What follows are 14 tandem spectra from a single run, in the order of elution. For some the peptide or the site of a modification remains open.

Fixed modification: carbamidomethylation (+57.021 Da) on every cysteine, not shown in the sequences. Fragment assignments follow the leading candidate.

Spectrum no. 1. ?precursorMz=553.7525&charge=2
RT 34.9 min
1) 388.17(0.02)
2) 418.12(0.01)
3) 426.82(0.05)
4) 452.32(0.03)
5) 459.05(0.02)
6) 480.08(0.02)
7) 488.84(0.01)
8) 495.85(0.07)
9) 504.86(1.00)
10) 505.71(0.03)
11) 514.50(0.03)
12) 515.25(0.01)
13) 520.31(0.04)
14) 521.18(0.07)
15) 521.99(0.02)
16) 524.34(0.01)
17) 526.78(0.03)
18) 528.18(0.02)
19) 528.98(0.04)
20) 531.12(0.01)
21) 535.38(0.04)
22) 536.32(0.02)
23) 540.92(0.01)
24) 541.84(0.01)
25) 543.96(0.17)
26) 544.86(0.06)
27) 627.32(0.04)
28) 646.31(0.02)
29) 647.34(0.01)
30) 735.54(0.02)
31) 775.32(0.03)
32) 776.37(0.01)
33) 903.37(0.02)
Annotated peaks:
y7	627.32
y9 2+ +PQ	426.82
prec-H3PO4 2+	504.86
Candidates:
#1 SS[+79.9663]PQPAAAAAR - 0.65
#2 S[+79.9663]SPQPAAAAAR - 0.25

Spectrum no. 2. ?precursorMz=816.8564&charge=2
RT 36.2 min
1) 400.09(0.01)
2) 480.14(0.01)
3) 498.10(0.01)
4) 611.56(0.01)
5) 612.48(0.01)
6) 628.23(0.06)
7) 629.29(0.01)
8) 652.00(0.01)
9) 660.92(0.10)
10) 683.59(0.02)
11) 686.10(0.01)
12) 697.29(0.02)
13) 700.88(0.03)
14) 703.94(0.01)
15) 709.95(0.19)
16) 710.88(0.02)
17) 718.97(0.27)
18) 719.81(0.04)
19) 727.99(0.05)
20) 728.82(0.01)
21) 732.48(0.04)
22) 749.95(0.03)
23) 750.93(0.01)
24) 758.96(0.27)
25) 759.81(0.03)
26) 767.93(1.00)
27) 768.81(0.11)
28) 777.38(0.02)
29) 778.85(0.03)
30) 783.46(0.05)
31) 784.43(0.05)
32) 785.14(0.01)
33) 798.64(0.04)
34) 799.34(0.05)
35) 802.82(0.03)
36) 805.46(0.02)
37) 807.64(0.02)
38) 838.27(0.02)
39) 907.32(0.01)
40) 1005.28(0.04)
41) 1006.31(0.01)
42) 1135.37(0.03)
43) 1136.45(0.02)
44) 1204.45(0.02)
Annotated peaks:
y8	1005.28
y12 2+	709.95
b6	628.23
y8-H3PO4	907.32
y12-H3PO4 2+	660.92
b7-H3PO4	697.29
b11-H3PO4	1204.45
prec-H3PO4 2+	767.93
b6 isotope	629.29
y8 isotope	1006.31
Candidates:
#1 VDGKLDS[+79.9663]PSRS[+79.9663]PSK - 0.70
#2 VDGKLDS[+79.9663]PSRSPS[+79.9663]K - 0.10
#3 VDGKLDS[+79.9663]PS[+79.9663]RSPSK - 0.05

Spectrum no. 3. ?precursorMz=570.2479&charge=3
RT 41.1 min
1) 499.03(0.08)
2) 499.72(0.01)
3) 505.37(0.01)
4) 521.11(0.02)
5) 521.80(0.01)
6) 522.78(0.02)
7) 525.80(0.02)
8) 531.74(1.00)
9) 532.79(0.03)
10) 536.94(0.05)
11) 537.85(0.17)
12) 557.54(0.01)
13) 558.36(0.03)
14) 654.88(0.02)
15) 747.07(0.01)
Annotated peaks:
b9 2+	499.03
prec-H3PO4 3+	537.85
Candidates:
#1 ESALS[+79.9663]RASDES[+79.9663]LRK - 0.25
#2 ESALSRAS[+79.9663]DES[+79.9663]LRK - 0.15
#3 ES[+79.9663]ALSRAS[+79.9663]DESLRK - 0.15
#4 ES[+79.9663]ALS[+79.9663]RASDESLRK - 0.15

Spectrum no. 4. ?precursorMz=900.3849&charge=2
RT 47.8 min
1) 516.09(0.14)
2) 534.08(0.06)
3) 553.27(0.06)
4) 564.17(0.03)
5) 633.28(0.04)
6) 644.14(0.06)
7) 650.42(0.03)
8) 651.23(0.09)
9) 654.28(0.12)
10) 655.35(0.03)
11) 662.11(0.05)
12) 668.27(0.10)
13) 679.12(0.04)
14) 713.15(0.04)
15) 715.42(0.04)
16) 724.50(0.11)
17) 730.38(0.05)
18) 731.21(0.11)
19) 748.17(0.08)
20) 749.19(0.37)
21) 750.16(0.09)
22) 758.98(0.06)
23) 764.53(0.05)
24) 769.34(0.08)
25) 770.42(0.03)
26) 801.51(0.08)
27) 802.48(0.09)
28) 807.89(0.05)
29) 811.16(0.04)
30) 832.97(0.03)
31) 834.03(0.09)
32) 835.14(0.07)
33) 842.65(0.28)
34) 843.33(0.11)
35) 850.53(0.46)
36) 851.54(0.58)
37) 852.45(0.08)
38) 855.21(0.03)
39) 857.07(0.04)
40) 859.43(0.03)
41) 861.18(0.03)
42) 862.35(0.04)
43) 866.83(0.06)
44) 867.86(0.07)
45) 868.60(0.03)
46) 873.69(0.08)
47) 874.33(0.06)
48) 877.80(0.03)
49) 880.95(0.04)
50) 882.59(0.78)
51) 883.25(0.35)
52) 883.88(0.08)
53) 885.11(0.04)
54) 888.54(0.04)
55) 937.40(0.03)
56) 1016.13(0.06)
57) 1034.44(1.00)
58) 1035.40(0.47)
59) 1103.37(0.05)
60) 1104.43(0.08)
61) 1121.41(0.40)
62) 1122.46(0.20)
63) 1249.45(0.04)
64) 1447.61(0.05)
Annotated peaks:
y5	553.27
y6 +T	654.28
y7 +D	769.34
y9 +PA	937.40
y10 +P	1034.44
y11 +S	1121.41
y12 +Q	1249.45
y14 +PT	1447.61
y14 2+	724.50
y15 2+ +S[+79.9663]	807.89
b6	679.12
y11-NH3	1104.43
b5-NH3	534.08
b6-NH3	662.11
b7-H3PO4	668.27
b7-H2O	748.17
b7-NH3	749.19
b9-H3PO4	862.35
a6	651.23
prec-H3PO4 2+	851.54
y6 isotope	655.35
b7-NH3 isotope	750.16
y7 isotope	770.42
y10 isotope	1035.40
y11 isotope	1122.46
Candidates:
#1 QGS[+79.9663]PTQSPPADTSFGSR - 0.98

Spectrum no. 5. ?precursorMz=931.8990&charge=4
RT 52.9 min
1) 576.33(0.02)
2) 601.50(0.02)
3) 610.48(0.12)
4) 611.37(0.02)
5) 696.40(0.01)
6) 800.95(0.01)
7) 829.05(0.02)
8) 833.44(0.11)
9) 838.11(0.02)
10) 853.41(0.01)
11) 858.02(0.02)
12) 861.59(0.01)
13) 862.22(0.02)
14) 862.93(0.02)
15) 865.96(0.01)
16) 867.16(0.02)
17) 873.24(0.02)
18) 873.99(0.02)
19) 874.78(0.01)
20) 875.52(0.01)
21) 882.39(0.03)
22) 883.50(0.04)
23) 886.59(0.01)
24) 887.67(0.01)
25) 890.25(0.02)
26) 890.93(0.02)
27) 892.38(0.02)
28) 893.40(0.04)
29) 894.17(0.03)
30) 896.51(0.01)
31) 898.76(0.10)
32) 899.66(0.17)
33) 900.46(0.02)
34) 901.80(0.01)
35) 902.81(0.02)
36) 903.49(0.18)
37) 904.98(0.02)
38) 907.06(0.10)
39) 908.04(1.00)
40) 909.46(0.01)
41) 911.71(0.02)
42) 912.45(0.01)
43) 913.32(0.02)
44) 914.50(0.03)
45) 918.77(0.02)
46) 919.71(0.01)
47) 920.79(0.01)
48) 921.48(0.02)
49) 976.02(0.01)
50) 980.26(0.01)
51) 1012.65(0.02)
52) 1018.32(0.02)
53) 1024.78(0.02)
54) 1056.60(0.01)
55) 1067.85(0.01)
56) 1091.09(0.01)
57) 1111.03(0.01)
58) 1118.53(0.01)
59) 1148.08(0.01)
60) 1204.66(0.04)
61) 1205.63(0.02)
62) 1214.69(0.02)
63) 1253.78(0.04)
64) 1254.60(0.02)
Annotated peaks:
y11 2+	610.48
b24 2+	1253.78
b24-H3PO4 2+	1204.66
Candidates:
#1 S[+79.9663]LDGAEFSRPASVSENHDAGPEGDKREDDAESGGR - 0.30
#2 SLDGAEFSRPAS[+79.9663]VSENHDAGPEGDKREDDAESGGR - 0.20
#3 SLDGAEFS[+79.9663]RPASVSENHDAGPEGDKREDDAESGGR - 0.20
#4 SLDGAEFSRPASVS[+79.9663]ENHDAGPEGDKREDDAESGGR - 0.15

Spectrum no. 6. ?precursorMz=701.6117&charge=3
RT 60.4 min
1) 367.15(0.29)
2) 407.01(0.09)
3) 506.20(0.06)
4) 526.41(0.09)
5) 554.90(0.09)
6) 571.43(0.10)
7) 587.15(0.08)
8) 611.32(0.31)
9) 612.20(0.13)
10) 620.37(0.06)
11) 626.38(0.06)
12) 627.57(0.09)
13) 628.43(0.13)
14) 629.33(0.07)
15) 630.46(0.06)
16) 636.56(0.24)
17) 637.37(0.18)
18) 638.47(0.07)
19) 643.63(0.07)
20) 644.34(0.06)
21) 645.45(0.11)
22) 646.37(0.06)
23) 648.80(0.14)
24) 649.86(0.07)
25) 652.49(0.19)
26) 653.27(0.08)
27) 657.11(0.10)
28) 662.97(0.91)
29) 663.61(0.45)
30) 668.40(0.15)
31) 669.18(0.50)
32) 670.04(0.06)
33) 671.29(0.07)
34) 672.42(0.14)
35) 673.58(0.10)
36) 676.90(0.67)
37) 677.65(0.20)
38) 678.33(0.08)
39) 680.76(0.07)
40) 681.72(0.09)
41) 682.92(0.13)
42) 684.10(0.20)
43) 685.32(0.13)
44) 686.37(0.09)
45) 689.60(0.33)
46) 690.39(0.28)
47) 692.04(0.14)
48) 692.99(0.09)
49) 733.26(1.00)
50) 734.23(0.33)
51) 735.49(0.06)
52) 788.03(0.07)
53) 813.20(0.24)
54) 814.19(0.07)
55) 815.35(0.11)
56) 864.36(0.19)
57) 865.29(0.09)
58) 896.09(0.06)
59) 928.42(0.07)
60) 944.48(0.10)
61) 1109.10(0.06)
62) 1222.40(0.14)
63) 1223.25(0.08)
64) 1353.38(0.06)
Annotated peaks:
y7	733.26
y7 2+	367.15
y8 +M	864.36
y16 2+	944.48
b8 2+	506.20
b10 2+ +DL	620.37
y17-H3PO4 3+	626.38
b9-H2O 2+	554.90
b10-H3PO4 2+	571.43
b10-H2O 2+	611.32
b11-NH3	1353.38
b11-H2O 2+	676.90
prec-H3PO4 3+	669.18
y8 isotope	865.29
Candidates:
#1 QSS[+79.9663]FPHCSDLMPSGSEEK - 0.60
#2 QS[+79.9663]SFPHCSDLMPSGSEEK - 0.15
#3 QSSFPHCS[+79.9663]DLMPSGSEEK - 0.10

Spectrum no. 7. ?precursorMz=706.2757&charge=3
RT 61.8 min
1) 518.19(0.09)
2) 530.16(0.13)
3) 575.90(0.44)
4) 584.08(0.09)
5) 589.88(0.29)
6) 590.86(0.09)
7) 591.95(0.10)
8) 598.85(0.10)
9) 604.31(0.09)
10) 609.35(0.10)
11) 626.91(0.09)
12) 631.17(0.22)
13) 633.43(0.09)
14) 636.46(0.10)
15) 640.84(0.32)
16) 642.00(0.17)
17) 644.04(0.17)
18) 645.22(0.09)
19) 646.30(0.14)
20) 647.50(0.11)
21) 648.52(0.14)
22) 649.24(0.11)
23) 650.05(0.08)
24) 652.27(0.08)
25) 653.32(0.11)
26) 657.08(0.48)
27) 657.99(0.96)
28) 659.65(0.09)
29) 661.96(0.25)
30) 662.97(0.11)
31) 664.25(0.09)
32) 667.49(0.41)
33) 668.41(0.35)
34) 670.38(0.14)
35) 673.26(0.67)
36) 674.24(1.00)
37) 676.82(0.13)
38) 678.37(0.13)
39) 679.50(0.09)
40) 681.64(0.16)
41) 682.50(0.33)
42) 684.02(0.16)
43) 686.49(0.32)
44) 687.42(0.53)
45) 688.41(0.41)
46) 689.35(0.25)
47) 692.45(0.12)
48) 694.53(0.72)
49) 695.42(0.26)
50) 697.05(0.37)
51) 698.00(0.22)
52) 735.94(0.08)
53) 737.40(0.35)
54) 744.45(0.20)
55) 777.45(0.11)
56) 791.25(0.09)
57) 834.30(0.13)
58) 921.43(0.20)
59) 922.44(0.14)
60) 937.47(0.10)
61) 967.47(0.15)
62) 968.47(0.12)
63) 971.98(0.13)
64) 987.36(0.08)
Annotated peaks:
y4	518.19
y5 +Q	646.30
y6 +M	777.45
y7 +G	834.30
y8 +S	921.43
b11 2+	598.85
b18 2+	971.98
b14-H3PO4 2+	687.42
Candidates:
#1 S[+79.9663]ATLS[+79.9663]STESTASGMQDEVR - 0.10
#2 S[+79.9663]ATLSS[+79.9663]TESTASGMQDEVR - 0.10
#3 SATLS[+79.9663]S[+79.9663]TESTASGMQDEVR - 0.10
#4 S[+79.9663]ATLSSTES[+79.9663]TASGMQDEVR - 0.05

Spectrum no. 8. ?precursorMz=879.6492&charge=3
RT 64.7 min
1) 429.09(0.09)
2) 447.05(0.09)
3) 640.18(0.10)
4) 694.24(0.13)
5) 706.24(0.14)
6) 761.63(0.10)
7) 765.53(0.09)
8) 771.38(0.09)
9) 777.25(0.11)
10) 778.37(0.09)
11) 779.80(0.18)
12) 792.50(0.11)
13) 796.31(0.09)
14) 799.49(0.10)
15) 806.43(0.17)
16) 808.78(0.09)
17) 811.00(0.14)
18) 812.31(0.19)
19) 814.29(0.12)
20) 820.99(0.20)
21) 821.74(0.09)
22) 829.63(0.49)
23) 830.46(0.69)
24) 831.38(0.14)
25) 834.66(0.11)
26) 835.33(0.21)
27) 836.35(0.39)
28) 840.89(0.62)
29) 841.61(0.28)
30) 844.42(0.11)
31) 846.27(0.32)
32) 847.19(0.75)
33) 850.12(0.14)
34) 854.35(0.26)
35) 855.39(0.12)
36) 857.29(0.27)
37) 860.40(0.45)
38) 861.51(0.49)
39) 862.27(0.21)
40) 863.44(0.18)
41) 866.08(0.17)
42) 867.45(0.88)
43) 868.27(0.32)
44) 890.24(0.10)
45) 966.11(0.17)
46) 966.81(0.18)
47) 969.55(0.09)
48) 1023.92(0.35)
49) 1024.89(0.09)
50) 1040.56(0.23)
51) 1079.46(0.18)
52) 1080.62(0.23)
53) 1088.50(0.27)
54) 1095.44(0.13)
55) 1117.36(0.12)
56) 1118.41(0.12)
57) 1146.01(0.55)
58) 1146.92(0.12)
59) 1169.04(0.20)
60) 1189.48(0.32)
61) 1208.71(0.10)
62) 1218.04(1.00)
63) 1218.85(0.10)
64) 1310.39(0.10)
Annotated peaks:
y14 2+	836.35
y17 2+ +DFL	1023.92
y18 2+ +E	1088.50
y19 2+ +D	1146.01
y20 2+ +S	1189.48
y21 2+ +G	1218.04
y22 3+ +S	841.61
y21-H3PO4 2+	1169.04
b7 or y12 2+	706.24
b10-H2O or y18-H2O 2+	1079.46
prec-H3PO4 3+	847.19
Candidates:
#1 DSGSDEDFLMEDDDDSDYGS[+79.9663]SKK - 0.25
#2 DSGSDEDFLMEDDDDSDYGSS[+79.9663]KK - 0.25
#3 DSGSDEDFLMEDDDDS[+79.9663]DYGSSKK - 0.20
#4 DSGSDEDFLMEDDDDSDY[+79.9663]GSSKK - 0.15

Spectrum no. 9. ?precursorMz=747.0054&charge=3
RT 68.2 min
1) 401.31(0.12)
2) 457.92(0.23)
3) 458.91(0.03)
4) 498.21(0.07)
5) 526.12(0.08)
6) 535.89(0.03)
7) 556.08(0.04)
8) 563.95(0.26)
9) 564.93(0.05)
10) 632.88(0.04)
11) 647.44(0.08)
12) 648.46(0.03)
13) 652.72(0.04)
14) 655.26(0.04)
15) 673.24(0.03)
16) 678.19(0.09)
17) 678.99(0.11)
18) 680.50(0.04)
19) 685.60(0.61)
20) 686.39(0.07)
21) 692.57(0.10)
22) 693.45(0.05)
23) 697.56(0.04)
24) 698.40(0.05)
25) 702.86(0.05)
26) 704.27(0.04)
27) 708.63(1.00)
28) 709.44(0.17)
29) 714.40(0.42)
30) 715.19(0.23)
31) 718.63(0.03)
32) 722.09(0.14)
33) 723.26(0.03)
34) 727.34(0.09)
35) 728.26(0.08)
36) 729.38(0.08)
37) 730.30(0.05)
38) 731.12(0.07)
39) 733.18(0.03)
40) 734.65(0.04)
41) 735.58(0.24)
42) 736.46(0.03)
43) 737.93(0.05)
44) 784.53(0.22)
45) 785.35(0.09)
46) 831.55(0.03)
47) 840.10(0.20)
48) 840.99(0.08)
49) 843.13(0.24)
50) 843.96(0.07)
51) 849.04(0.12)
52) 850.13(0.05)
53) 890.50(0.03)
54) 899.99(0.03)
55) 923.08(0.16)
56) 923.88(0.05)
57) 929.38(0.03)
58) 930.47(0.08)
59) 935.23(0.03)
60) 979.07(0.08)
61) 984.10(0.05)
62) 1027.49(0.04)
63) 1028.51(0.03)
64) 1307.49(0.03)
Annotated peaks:
y8 2+	401.31
y9 +E	930.47
b5	727.34
b18-H3PO4 2+	984.10
b6 or y8-NH3	784.53
prec-H3PO4 3+	714.40
Candidates:
#1 YRT[+79.9663]PEGFYSKEAAVGPACR - 0.45
#2 YRTPEGFYS[+79.9663]KEAAVGPACR - 0.25
#3 YRTPEGFY[+79.9663]SKEAAVGPACR - 0.15

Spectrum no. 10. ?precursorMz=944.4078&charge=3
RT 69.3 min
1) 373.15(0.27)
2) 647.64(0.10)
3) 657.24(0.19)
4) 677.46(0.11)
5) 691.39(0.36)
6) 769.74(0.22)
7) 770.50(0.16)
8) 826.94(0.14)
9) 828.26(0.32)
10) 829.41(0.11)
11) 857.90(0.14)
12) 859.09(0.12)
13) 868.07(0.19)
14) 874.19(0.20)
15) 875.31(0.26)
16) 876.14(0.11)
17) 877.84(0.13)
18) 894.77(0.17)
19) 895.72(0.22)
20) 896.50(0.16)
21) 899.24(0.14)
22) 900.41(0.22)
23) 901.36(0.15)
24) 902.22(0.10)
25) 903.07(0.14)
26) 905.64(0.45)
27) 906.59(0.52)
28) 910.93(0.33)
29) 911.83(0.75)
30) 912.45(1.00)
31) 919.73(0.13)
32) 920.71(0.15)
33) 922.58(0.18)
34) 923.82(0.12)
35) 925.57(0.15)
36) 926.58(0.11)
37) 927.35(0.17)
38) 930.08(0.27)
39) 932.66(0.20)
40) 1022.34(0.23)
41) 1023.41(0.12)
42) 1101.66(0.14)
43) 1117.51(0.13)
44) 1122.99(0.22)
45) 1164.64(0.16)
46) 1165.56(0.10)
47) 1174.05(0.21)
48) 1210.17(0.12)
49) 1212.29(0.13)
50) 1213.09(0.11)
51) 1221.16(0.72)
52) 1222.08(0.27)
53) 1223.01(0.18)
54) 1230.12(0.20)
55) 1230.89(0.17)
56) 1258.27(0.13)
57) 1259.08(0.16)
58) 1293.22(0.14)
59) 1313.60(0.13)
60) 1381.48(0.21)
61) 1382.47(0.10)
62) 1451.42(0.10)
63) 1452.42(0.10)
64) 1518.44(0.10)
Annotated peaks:
y3 +PEK	373.15
y10	1117.51
y12 +PV	1313.60
y12 2+	657.24
y15 2+ +NPQ	826.94
y16 2+ +F	900.41
b11	1293.22
b13 +PQ	1518.44
b15 2+ +PV	857.90
b20 2+	1122.99
b16-H2O 2+	906.59
b21-H2O 2+	1164.64
b22-H2O 2+	1221.16
prec-H3PO4 3+	911.83
Candidates:
#1 QSSM[+15.9949]DS[+79.9663]EGNFNPQPVDTSNITIPEK - 0.30
#2 QSS[+79.9663]M[+15.9949]DSEGNFNPQPVDTSNITIPEK - 0.30
#3 QS[+79.9663]SM[+15.9949]DSEGNFNPQPVDTSNITIPEK - 0.30

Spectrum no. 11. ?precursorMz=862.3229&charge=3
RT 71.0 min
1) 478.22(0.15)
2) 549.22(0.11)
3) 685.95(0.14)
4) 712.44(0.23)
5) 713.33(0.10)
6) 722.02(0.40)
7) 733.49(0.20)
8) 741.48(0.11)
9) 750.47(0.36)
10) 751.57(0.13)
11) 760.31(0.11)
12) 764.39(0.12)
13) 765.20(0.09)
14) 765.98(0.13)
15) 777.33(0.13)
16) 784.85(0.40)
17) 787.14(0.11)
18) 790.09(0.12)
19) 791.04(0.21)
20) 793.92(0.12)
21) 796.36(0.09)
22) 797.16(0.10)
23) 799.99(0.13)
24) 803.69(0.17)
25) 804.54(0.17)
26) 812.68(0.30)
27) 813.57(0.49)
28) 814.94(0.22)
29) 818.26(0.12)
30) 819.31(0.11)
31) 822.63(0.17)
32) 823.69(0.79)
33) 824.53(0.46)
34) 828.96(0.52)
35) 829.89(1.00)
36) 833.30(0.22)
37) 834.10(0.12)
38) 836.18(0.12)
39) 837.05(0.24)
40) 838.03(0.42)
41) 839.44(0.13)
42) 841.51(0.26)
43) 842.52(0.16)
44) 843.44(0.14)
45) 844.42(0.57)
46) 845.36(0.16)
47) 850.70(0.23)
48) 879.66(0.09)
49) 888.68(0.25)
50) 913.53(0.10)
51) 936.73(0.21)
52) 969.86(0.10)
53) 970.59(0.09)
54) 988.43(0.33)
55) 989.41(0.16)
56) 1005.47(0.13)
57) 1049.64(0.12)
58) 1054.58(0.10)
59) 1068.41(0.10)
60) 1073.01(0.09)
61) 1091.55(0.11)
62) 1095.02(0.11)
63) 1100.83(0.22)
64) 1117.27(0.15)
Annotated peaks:
y4	478.22
y5 +A	549.22
y6 +Y	712.44
y7 +E	841.51
y8 +F	988.43
y12 2+	722.02
y15 2+ +SES[+79.9663]	913.53
b6	760.31
b17 2+	1054.58
b12-H3PO4 2+	685.95
b13-H3PO4 2+	750.47
b15-H3PO4 2+	888.68
b17-H3PO4 2+	1005.47
prec-H3PO4 3+	829.89
y6 isotope	713.33
y7 isotope	842.52
y8 isotope	989.41
Candidates:
#1 KDS[+79.9663]EGYSES[+79.9663]PDLEFEYADTDK - 0.35
#2 KDS[+79.9663]EGYS[+79.9663]ESPDLEFEYADTDK - 0.20
#3 KDSEGYS[+79.9663]ES[+79.9663]PDLEFEYADTDK - 0.15
#4 KDSEGY[+79.9663]SES[+79.9663]PDLEFEYADTDK - 0.05

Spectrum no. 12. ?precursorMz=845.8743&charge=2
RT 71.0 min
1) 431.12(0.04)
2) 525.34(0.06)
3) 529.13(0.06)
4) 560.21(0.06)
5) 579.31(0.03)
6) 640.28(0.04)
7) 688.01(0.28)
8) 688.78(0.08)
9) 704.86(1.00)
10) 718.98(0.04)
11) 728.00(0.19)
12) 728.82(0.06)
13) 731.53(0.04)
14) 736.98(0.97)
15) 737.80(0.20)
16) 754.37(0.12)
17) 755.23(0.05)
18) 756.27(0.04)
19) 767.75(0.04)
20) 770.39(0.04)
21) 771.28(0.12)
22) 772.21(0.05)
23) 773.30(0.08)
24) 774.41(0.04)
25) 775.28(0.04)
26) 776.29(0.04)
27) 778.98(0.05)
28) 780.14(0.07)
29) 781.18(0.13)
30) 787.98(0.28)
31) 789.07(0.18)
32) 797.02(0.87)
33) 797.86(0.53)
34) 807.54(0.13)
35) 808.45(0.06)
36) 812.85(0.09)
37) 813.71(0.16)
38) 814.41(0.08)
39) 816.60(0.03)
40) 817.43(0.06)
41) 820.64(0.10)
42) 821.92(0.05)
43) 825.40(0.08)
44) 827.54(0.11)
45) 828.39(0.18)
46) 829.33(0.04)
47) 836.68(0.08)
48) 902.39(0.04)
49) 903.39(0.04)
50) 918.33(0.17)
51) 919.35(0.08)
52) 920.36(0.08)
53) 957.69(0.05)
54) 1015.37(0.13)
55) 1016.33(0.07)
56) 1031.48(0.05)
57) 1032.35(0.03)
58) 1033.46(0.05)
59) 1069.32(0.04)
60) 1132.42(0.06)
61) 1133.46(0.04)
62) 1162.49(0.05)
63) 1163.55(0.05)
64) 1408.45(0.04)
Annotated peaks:
y4	529.13
y6 +LE	771.28
y7 +F	918.33
y8 +L	1031.48
y9 +T	1132.42
y12 2+ +PNE	736.98
b7	773.30
b8 +F	920.36
b9 +L	1033.46
b10 +E	1162.49
y4-H3PO4	431.12
y5-H3PO4	560.21
y5-H2O	640.28
y6-NH3	754.37
y10-H3PO4	1163.55
y12-H3PO4 2+	688.01
y12-H2O 2+	728.00
b8-H2O	902.39
b9-H2O	1015.37
prec-H3PO4 2+	797.02
y6 isotope	772.21
b7 isotope	774.41
y7 isotope	919.35
y8 isotope	1032.35
y9 isotope	1133.46
Candidates:
#1 MSPNETLFLES[+79.9663]TNK - 0.75
#2 MSPNETLFLEST[+79.9663]NK - 0.25

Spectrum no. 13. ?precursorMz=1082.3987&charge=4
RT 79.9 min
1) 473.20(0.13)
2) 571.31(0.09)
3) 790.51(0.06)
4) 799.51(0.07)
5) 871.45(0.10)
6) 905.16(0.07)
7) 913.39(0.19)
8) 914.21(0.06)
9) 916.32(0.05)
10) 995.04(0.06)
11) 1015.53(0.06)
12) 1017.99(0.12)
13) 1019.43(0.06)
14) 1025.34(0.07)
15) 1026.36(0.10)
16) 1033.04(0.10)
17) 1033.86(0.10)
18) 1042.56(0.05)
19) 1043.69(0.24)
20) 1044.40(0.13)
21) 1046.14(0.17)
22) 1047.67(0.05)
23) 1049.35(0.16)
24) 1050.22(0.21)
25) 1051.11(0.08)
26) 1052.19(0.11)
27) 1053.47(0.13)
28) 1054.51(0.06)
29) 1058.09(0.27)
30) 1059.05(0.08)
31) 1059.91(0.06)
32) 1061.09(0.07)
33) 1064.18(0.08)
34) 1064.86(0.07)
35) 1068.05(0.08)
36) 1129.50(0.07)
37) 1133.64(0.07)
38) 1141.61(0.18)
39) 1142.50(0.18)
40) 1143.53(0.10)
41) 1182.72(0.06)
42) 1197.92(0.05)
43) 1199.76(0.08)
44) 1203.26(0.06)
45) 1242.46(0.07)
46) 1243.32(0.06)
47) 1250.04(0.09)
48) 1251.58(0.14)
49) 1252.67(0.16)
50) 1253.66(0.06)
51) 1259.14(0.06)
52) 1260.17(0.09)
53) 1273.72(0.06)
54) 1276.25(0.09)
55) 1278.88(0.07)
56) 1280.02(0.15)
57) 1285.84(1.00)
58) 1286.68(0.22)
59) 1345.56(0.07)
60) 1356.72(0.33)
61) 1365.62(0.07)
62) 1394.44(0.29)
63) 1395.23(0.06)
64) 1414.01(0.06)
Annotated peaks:
y4	473.20
y22 2+	1251.58
b8	1025.34
b14 2+	799.51
b16 2+ +DL	913.39
b18 2+ +PE	1026.36
b20 2+ +VD	1133.64
b34 3+	1285.84
y23-H3PO4 2+	1259.14
prec-H3PO4 4+	1058.09
Candidates:
#1 FSEMM[+15.9949]DHMGGDEDVDLPEVDGADDDSQDS[+79.9663]DDEKMPDLE - 0.25
#2 FSEM[+15.9949]MDHMGGDEDVDLPEVDGADDDSQDS[+79.9663]DDEKMPDLE - 0.25
#3 FSEMMDHM[+15.9949]GGDEDVDLPEVDGADDDSQDS[+79.9663]DDEKMPDLE - 0.20
#4 FSEM[+15.9949]MDHMGGDEDVDLPEVDGADDDS[+79.9663]QDSDDEKMPDLE - 0.15

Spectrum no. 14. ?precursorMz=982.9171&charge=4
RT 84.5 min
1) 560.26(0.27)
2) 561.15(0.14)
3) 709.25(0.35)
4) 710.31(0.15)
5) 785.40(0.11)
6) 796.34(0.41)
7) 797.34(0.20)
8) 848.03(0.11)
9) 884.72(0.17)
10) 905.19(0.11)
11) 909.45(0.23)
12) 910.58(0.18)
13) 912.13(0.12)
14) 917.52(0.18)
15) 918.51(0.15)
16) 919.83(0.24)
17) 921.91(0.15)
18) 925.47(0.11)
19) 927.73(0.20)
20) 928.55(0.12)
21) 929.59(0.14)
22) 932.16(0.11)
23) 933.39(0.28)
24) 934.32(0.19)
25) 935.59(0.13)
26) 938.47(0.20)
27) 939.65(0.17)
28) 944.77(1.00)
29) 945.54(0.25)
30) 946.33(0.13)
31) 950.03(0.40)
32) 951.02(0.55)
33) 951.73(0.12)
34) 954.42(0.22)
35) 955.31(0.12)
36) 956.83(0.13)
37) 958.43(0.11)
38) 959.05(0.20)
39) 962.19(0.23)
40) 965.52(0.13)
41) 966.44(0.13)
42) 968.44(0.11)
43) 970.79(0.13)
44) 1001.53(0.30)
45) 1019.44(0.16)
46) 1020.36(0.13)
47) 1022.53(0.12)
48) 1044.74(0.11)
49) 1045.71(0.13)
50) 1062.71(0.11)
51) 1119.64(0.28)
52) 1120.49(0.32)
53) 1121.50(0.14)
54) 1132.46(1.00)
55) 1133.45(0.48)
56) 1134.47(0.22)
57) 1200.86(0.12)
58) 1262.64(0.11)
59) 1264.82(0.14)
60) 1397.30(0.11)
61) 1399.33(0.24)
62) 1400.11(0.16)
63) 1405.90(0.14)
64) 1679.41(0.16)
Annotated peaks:
y7	709.25
y8 +S	796.34
y9 +L	909.45
y10 +L	1022.53
y11 +P	1119.64
y11 2+	560.26
y25 2+	1399.33
b8	785.40
b10 +SM[+15.9949]	1019.44
b11 +I	1132.46
prec-H3PO4 4+	958.43
y7 isotope	710.31
y8 isotope	797.34
b10 isotope	1020.36
b11 isotope	1133.45
Candidates:
#1 LPQSGSQSSM[+15.9949]IPS[+79.9663]PPEDDEEEDNDEPLLSGFGDVSK - 0.90

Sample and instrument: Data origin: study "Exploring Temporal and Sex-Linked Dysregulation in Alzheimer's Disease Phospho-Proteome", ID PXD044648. The analysed material came from Mus musculus. Hippocampus lysed in 2% SDS with protease/phosphatase inhibitors, FASP digestion with LysC/trypsin, C18 desalting, TiO2 phosphopeptide enrichment; 300 ng injected, randomized; NanoAcquity UPLC with Orbitrap Elite LC-MS/MS. Recorded for this sample: material: hippocampus; time: 9 months of age; extract: TiO2-enriched phosphopeptides. Cleavage enzyme: trypsin. These are CID spectra acquired on LTQ Orbitrap Elite. Expect fragment mass errors of up to 0.5 m/z.